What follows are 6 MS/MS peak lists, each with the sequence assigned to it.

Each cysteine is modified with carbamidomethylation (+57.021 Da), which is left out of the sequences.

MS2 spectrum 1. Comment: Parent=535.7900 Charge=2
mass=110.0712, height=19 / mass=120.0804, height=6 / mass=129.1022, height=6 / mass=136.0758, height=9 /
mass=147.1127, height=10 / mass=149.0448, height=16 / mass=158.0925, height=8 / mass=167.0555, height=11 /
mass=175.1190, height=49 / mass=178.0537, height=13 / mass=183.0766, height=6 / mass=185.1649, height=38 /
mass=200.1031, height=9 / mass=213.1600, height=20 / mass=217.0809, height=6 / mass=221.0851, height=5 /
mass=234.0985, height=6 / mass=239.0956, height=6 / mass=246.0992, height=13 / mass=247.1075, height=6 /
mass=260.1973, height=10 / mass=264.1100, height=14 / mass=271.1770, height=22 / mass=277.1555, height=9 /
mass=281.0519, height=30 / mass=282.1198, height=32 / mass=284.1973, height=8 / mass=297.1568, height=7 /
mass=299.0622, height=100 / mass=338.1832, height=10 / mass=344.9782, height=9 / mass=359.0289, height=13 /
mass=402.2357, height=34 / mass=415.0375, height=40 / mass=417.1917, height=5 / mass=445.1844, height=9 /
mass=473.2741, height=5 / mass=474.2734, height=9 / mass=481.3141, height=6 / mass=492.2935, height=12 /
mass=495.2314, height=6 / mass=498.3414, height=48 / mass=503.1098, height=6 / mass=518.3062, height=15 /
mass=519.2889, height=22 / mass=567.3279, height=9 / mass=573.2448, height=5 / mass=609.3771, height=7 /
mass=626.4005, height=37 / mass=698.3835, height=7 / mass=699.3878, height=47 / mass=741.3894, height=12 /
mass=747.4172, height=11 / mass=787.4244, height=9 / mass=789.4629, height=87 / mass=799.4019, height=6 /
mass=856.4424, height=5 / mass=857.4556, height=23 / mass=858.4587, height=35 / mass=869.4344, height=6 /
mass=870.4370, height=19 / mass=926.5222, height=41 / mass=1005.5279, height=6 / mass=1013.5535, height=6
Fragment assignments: y1 = 175.1190, y4 = 498.3414, y5 = 626.4005, y6 = 789.4629, y7 = 926.5222, y8 = 1013.5535, b3 = 282.1198, b4 = 445.1844, b5 = 573.2448, y1-NH3 = 158.0925, y2-NH3 = 271.1770, y4-NH3 = 481.3141, y5-NH3 = 609.3771, b3-H2O = 264.1100, a4 = 417.1917, imm H = 110.0712, imm Y = 136.0758
Ranked matches:
1. GSHYQPILR	very strong

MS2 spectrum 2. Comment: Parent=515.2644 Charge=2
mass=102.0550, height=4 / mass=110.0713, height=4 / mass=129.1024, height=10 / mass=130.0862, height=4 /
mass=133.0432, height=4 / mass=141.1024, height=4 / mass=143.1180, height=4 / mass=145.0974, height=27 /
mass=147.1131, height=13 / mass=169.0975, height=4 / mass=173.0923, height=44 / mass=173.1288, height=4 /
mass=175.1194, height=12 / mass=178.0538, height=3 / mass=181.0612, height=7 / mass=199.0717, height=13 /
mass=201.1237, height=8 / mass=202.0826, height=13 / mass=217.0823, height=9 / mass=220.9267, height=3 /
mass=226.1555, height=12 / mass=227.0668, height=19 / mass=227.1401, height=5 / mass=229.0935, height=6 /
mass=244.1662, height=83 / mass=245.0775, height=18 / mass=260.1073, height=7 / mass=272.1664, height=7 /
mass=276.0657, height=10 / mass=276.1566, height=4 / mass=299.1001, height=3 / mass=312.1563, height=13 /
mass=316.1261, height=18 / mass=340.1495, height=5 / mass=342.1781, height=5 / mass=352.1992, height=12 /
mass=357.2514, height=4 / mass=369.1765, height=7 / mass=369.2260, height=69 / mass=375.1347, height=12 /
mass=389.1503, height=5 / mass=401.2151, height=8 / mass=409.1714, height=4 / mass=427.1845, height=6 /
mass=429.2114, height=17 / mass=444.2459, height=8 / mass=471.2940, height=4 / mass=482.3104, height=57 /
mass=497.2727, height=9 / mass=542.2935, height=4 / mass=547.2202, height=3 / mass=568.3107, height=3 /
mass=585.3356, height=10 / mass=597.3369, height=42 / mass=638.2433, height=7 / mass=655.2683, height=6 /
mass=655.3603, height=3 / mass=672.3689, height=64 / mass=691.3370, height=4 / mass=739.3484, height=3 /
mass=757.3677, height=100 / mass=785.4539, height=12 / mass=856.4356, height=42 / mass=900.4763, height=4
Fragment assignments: y1 = 147.1131, y2 = 244.1662, y3 = 357.2514, y4 = 471.2940, y5 = 585.3356, y6 = 672.3689, y7 = 785.4539, y8 = 900.4763, b2 = 245.0775, y1-H2O = 129.1024, y1-NH3 = 130.0862, y2-H2O = 226.1555, y2-NH3 = 227.1401, y5-NH3 = 568.3107, b2-H2O = 227.0668, b3-H2O = 340.1495, b4-H2O = 427.1845, b6-H2O = 655.2683, a1 = 102.0550, a2 = 217.0823, SNN internal = 316.1261, NNI internal = 342.1781, ISNN internal = 429.2114
Ranked matches:
1. EDISNNIPK	very strong

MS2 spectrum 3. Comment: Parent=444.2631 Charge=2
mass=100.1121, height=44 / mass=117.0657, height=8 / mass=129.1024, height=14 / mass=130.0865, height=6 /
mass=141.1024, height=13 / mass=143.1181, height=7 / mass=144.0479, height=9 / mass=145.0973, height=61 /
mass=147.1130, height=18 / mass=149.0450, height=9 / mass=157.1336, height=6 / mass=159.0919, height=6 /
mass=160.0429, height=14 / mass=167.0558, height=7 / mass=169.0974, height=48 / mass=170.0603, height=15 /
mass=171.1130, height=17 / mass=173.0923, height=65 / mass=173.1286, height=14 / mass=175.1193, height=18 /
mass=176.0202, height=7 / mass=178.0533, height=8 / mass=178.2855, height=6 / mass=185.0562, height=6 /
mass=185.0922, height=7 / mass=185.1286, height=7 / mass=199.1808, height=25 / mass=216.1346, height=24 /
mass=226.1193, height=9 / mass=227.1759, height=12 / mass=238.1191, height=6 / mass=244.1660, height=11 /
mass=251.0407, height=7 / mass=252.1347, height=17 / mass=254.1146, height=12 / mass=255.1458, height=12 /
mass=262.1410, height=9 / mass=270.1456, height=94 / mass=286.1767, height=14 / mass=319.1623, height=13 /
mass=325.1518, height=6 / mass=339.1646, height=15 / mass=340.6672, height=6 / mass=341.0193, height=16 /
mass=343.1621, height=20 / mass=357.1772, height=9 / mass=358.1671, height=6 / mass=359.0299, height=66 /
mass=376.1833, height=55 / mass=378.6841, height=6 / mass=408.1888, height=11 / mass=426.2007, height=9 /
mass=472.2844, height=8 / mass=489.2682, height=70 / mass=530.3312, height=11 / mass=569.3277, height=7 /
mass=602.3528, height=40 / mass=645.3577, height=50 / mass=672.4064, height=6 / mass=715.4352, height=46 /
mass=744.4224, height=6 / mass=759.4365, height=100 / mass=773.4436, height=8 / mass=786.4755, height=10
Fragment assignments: y1 = 147.1130, y2 = 262.1410, y3 = 319.1623, y4 = 376.1833, y5 = 489.2682, y6 = 602.3528, y7 = 715.4352, y8 = 786.4755, b2 = 173.0923, b3 = 286.1767, y1-H2O = 129.1024, y1-NH3 = 130.0865, a2 = 145.0973, LGGD internal = 343.1621
Ranked matches:
1. TALILGGDK	very strong

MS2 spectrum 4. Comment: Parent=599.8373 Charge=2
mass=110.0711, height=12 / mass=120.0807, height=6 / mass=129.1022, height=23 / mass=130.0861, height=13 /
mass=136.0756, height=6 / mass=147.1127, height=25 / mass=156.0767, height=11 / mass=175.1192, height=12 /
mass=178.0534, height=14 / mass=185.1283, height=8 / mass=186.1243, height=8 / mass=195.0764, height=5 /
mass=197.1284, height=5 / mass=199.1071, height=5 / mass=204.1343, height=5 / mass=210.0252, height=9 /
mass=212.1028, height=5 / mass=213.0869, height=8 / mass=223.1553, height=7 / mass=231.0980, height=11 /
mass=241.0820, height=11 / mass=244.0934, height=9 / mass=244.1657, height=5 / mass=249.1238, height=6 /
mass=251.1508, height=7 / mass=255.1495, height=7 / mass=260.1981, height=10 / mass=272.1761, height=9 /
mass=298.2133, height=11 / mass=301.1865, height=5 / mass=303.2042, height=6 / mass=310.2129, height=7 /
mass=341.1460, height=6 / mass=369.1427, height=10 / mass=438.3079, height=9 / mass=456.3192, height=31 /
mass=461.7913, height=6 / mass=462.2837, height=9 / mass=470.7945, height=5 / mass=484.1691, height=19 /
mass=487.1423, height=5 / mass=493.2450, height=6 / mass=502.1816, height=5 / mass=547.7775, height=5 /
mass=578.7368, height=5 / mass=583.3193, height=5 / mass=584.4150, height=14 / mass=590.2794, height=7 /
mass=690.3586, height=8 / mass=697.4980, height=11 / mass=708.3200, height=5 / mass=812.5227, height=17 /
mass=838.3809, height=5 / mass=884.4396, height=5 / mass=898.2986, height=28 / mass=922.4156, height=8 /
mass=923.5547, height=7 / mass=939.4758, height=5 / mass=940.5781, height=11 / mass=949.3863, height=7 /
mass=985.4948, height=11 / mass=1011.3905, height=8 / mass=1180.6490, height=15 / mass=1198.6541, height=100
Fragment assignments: y1 = 147.1127, y2 = 260.1981, y4 = 456.3192, y5 = 584.4150, y6 = 697.4980, y7 = 812.5227, y8 = 940.5781, y8²⁺ = 470.7945, b4 = 502.1816, b8 = 939.4758, y1-H2O = 129.1022, y1-NH3 = 130.0861, y4-H2O = 438.3079, y8-NH3 = 923.5547, y8-H2O²⁺ = 461.7913, y8-NH3²⁺ = 462.2837, b2-H2O = 241.0820, b3-H2O = 369.1427, b4-H2O = 484.1691, a2 = 231.0980, PVI internal = 310.2129
Ranked matches:
1. EEQDIKPVIK	very strong

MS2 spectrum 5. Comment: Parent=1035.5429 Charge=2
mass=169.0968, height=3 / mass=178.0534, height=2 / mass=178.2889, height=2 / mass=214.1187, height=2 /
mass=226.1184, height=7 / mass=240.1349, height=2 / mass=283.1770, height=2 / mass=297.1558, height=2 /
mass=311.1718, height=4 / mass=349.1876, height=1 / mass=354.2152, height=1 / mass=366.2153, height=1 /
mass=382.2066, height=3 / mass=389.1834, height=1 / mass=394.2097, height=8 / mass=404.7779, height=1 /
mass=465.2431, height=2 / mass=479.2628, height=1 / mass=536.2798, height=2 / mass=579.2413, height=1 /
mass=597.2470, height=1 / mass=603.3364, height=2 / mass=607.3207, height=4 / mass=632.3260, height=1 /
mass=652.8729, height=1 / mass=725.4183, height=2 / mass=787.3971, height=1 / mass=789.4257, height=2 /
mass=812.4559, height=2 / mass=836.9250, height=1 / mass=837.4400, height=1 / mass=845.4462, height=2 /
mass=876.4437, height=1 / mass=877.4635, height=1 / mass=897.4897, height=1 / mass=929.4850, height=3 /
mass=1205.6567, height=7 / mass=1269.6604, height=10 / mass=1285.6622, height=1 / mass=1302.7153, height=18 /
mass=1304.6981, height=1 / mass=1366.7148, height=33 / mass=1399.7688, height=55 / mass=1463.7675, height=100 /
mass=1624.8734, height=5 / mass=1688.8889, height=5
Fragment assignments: y7 = 789.4257, y13 = 1269.6604, y14 = 1366.7148, y15 = 1463.7675, y17 = 1688.8889, b3 = 214.1187, b4 = 311.1718, b5 = 382.2066, b6 = 479.2628, b7 = 607.3207, y9-H2O = 929.4850, y13-CH4SO = 1205.6567, y14-CH4SO = 1302.7153, y15-CH4SO = 1399.7688, y17-CH4SO = 1624.8734, a4 = 283.1770, a5 = 354.2152, AP internal = 169.0968, PQ internal = 226.1184, AAP internal = 240.1349, APQ internal = 297.1558, PPPG internal = 349.1876, PAPQ internal = 394.2097
Ranked matches:
1. AAAPAPQPPPGPAASPGSLLM[+15.9949]R	strong

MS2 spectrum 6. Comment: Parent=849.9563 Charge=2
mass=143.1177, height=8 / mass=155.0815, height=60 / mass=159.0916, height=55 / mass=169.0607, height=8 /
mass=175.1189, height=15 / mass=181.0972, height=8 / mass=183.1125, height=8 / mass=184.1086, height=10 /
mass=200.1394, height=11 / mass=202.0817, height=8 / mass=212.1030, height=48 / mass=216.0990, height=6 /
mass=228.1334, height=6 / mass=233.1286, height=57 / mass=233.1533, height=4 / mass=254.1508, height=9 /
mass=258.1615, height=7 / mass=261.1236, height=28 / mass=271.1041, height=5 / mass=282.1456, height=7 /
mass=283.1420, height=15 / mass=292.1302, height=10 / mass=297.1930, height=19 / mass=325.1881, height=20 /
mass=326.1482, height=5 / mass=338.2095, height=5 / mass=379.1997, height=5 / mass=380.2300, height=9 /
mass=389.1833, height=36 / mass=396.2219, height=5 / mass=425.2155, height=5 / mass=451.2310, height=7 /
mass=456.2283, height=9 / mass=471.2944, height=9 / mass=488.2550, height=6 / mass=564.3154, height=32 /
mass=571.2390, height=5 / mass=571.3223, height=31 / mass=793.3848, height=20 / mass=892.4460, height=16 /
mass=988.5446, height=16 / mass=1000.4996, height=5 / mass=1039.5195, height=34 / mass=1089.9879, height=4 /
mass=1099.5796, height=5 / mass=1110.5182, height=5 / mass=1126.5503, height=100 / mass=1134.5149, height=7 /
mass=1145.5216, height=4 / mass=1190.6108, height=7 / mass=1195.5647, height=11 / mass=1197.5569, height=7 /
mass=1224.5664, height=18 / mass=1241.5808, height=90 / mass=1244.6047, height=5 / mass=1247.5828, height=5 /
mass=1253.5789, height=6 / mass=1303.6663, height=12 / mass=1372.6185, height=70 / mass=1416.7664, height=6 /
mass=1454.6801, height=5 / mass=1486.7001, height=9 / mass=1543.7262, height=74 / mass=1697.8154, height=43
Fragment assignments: y4 = 471.2944, y9 = 988.5446, y11 = 1190.6108, y12 = 1303.6663, y13 = 1416.7664, b2 = 212.1030, b3 = 283.1420, b4 = 396.2219, b4-NH3 = 379.1997, a2 = 184.1086
Ranked matches:
1. NPAILSDPSVFSPLNK	strong

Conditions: The specimen is from Mus musculus. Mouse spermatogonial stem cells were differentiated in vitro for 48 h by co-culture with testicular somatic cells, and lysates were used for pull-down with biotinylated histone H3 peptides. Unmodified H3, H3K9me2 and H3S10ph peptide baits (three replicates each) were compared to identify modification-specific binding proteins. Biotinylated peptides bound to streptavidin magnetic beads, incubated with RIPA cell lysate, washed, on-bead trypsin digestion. Peptides were generated by digestion with trypsin. What were the spectra measured on? Orbitrap Fusion Lumos. Multiply charged fragments may be listed at their singly charged m/z, since the data were charge-deconvoluted.